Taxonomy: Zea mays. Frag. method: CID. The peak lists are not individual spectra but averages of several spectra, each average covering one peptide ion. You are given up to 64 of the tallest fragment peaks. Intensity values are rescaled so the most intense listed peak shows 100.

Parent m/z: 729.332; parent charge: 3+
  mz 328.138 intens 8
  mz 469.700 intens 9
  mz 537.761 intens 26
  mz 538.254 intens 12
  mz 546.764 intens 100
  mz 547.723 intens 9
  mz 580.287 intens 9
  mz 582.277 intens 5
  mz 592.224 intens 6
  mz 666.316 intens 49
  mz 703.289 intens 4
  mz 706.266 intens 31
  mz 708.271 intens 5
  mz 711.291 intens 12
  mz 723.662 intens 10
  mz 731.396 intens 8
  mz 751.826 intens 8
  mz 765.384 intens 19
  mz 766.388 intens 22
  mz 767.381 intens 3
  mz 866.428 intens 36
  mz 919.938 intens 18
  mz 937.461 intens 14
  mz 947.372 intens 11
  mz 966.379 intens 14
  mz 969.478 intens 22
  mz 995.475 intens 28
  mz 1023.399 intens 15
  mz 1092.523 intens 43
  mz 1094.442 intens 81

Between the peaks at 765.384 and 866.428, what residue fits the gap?
The step is 101.044; threonine (T) has residue mass 101.048 and matches it.

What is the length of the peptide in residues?
Peptide length = 18 residues.

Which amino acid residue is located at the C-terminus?
H (histidine).

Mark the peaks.
666.316 y_5, 765.384 y_6 +V, 866.428 y_7 +T, 995.475 y_8 +E, 1092.523 y_9 +P, 546.764 y_9++, 582.277 y_10++ +A, 592.224 b_4, 706.266 b_5 +N, 966.379 b_7 +PY, 1023.399 b_8 +G, 1094.442 b_9 +A, 547.723 b_9++, 711.291 b_12++ +PET, 537.761 y_9-H2O++, 751.826 b_13-H2O++, 538.254 y_9-H2O++ isotope

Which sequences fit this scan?
  FC[+57.0215]FHNPYGAPETVSFYIH | almost certain, 99%